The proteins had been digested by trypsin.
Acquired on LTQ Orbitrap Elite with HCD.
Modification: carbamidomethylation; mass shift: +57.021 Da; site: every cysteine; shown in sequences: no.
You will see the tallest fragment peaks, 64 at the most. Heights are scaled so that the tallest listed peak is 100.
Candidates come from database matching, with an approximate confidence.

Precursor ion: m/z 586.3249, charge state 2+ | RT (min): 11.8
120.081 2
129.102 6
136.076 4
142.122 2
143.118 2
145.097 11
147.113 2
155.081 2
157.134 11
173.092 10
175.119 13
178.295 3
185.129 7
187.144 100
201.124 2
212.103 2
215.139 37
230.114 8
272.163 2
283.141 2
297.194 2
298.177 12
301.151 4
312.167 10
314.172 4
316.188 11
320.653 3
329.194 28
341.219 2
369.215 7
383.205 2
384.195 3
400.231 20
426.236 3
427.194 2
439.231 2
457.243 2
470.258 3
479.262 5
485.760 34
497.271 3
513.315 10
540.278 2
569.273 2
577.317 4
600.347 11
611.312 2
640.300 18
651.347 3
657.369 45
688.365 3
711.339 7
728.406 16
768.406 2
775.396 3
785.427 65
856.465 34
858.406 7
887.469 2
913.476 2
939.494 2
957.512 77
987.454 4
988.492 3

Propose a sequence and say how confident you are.
TITAGAGSLAPGR
Probability: 0.99

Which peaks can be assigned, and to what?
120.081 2 unassigned
129.102 6 unassigned
136.076 4 unassigned
142.122 2 unassigned
143.118 2 unassigned
145.097 11 internal-TA-CO
147.113 2 unassigned
155.081 2 internal-PG
157.134 11 internal-LA-CO
173.092 10 internal-TA
175.119 13 y1
178.295 3 unassigned
185.129 7 internal-LA
187.144 100 a2
201.124 2 internal-SL
212.103 2 internal-TAG-H2O
215.139 37 b2
230.114 8 internal-TAG
272.163 2 internal-SLA
283.141 2 unassigned
297.194 2 unassigned
298.177 12 b3-H2O
301.151 4 internal-TAGA
312.167 10 y3-NH3
314.172 4 unassigned
316.188 11 b3
320.653 3 unassigned
329.194 28 y3
341.219 2 unassigned
369.215 7 b4-H2O
383.205 2 y4-NH3
384.195 3 unassigned
400.231 20 y4
426.236 3 b5-H2O
427.194 2 unassigned
439.231 2 unassigned
457.243 2 unassigned
470.258 3 y11-H2O²⁺
479.262 5 y11²⁺
485.760 34 unassigned
497.271 3 b6-H2O
513.315 10 y5
540.278 2 unassigned
569.273 2 unassigned
577.317 4 parent-H2O²⁺
600.347 11 y6
611.312 2 unassigned
640.300 18 unassigned
651.347 3 unassigned
657.369 45 y7
688.365 3 unassigned
711.339 7 unassigned
728.406 16 y8
768.406 2 y9-NH3
775.396 3 unassigned
785.427 65 y9
856.465 34 y10
858.406 7 unassigned
887.469 2 unassigned
913.476 2 unassigned
939.494 2 y11-H2O
957.512 77 y11
987.454 4 unassigned
988.492 3 unassigned

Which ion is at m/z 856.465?
The ion y10 gives the peak at m/z 856.465; it corresponds to the last 10 residues (AGAGSLAPGR), charge 1+.

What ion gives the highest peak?
Ion a2 is the peak at m/z 187.144: the first 2 residues (TI), charge 1+, minus CO.

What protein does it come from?
Tudor domain-containing protein 6 (Tdrd6, P61407), residues 104 to 116.